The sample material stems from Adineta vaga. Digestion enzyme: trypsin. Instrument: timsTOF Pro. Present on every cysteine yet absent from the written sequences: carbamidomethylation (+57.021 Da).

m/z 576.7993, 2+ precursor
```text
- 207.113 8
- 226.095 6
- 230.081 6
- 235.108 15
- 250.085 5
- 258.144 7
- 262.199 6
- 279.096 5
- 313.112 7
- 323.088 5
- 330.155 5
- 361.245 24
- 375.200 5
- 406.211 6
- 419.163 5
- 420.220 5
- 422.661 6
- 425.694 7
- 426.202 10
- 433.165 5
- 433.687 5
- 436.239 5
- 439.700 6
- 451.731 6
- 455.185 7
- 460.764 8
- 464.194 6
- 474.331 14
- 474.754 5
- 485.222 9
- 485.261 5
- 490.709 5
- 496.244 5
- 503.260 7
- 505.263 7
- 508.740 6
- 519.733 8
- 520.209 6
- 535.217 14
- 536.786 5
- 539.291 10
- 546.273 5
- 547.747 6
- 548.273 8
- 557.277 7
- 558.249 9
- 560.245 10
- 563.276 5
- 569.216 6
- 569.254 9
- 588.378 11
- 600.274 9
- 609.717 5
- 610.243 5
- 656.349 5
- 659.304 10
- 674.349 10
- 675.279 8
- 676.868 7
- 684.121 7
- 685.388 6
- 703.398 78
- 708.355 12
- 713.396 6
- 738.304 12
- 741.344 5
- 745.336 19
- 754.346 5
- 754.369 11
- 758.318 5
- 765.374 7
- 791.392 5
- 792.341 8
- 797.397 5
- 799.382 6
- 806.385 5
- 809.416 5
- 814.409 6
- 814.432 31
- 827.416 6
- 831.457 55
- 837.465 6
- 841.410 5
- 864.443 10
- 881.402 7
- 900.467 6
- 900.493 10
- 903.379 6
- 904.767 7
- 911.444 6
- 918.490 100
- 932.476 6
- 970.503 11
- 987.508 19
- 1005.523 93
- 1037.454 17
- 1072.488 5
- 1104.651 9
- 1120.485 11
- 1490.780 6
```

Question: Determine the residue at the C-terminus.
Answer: Lysine, K.

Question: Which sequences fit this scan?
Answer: FSSQDNLTLK
P(correct): 99%
Other candidates: n/a

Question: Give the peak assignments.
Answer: 207.113 a2, 235.108 b2, 361.245 y3, 474.331 y4, 503.260 y9^2+, 588.378 y5, 685.388 y6-H2O, 703.398 y6, 814.432 y7-NH3, 831.457 y7, 918.490 y8, 987.508 y9-H2O, 1005.523 y9

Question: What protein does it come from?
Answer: Uncharacterized protein (XAT740_LOCUS6171, A0A813WX76, Adineta ricciae), residues 416 to 425 (other genes whose proteins hold it: 8).

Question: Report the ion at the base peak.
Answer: At m/z 918.490: y8, corresponding to the last 8 residues (SQDNLTLK), charge 1+.